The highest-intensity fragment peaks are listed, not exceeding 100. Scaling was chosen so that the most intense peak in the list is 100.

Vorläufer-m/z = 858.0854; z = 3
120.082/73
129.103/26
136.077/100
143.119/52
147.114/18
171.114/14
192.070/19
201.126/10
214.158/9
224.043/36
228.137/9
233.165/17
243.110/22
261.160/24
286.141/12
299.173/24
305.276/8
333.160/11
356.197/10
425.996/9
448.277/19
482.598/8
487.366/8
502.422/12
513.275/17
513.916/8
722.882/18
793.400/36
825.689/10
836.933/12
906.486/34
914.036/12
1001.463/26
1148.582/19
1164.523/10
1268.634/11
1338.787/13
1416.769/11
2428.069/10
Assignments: 147.114 is y1+ +K | 448.277 is y4+ +TLS | 793.400 is y7+ +TED | 906.486 is y8+ +L | 1148.582 is y10+ +NQ | 836.933 is y14++ | 171.114 is b2+ +GI | 286.141 is b3+ +D | 1001.463 is b9+ | 1164.523 is b10+ +Y | 129.103 is y1-H2O+ | 143.119 is a2+ | 201.126 is LS internal | 228.137 is LN internal | 233.165 is FL-CO internal | 243.110 is NQ internal | 261.160 is FL internal | 356.197 is LNQ internal | 120.082 is imm. F | 136.077 is imm. Y
Possible peptides:
1) GIDENKDQTYFLNQLTEDTLSK 90%
Elemental formula: C111H174N28O42; Calculated monoisotopic mass: 2571.2340 Da; Mass error: +0.1 ppm; Share of listed intensity explained: 68%; Bonds covered: 10 of 21; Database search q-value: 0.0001; Taxon: Bacillus subtilis; Observed mass: 2571.234 Da

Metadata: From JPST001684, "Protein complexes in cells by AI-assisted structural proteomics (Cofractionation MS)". This sample is of Bacillus subtilis subsp. subtilis str. 168 origin. Proteins were proteolysed with trypsin. Run on Q Exactive.